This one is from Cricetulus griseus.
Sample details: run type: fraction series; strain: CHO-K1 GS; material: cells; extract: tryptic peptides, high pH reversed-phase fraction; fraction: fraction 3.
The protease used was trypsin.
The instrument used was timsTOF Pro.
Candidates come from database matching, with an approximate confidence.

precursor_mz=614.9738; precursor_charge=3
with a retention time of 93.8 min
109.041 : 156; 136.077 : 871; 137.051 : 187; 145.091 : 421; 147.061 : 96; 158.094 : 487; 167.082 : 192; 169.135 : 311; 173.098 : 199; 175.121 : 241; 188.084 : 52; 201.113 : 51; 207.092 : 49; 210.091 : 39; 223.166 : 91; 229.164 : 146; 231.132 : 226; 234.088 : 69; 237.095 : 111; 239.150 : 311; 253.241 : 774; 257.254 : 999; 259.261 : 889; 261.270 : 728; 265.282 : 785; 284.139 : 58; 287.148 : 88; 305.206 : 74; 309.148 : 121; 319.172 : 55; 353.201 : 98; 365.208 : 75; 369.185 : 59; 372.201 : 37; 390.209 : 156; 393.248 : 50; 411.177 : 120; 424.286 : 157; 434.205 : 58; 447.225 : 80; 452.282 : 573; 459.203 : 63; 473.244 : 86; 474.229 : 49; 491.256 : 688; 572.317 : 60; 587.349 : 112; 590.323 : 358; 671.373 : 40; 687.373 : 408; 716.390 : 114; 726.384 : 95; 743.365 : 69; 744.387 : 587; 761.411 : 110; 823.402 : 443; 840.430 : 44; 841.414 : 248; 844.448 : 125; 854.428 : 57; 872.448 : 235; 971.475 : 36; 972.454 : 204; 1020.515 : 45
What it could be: unassigned